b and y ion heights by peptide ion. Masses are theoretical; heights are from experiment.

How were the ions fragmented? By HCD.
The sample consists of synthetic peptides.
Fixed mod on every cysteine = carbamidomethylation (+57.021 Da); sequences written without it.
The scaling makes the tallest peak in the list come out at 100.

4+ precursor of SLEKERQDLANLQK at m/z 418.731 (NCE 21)
147.11	4	y1
194.63	4	y3++
201.12	7	b2
251.65	3	y4++
275.17	5	y2
287.17	18	y5++
329.50	17	b8+++
330.17	3	b3
367.20	3	b9+++
388.26	11	y3
436.24	3	b7++
491.27	3	y12+++
493.75	47	b8++
502.30	27	y4
550.29	43	b9++
573.34	100	y5
585.81	15	b10++
642.83	12	b11++

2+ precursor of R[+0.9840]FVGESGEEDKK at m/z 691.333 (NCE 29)
147.11	8	y1
275.21	27	y2
305.16	19	b2
390.23	7	y3
404.23	15	b3
461.21	1	y8++
489.72	14	y9++
519.28	6	y4
539.26	43	y10++
590.29	1	b5
612.79	60	y11++
648.32	3	y5
705.34	14	y6
792.37	37	y7
921.42	14	y8
978.44	100	y9
1077.51	56	y10
1107.46	1	b10
1224.57	13	y11

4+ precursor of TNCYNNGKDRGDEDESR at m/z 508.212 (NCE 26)
216.10	14	b2
262.15	6	y2
391.19	3	y3
421.86	4	y11+++
459.87	1	y12+++
476.70	4	b8++
482.21	2	y8++
497.89	12	y13+++
539.72	6	y9++
547.22	1	b14+++
552.24	27	y14+++
603.77	3	y10++
605.58	100	y15+++
635.26	1	y5
643.60	30	y16+++
689.30	4	y12++
746.32	5	y13++
827.86	3	y14++

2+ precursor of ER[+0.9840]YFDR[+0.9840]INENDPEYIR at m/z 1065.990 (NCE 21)
175.12	48	y1
287.14	16	b2
288.20	17	y2
450.20	7	b3
451.27	20	y3
677.36	85	y5
712.29	7	b5
792.39	30	y6
841.39	5	y13++
906.43	30	y7
922.93	25	y14++
982.46	21	b7
1035.47	79	y8
1149.52	100	y9
1225.55	7	b9
1262.60	32	y10
1339.59	6	b10
1454.62	23	b11

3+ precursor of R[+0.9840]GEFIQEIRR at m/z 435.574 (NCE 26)
175.12	6	y1
222.66	15	y3++
287.18	3	y4++
351.21	24	y5++
407.75	42	y6++
444.30	2	y3
481.28	100	y7++
545.80	41	y8++
565.80	4	b9++
573.35	1	y4
574.31	88	y9++

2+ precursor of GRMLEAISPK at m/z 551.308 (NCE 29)
147.11	10	y1
214.13	3	b2
244.17	100	y2
329.67	1	b6++
331.20	39	y3
345.17	1	b3
386.21	2	b7++
429.73	5	b8++
444.28	2	y4
458.25	2	b4
478.26	2	b9++
515.32	10	y5
587.30	14	b5
644.36	4	y6
658.33	17	b6
757.45	3	y7
771.42	42	b7
858.45	98	b8
888.49	7	y8
955.50	1	b9

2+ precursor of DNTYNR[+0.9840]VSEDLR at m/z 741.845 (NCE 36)
175.12	14	y1
230.08	37	b2
288.20	100	y2
331.12	22	b3
403.23	11	y3
532.27	6	y4
608.23	1	b5
619.30	56	y5
718.37	49	y6
875.46	4	y7
989.50	8	y8
1152.56	3	y9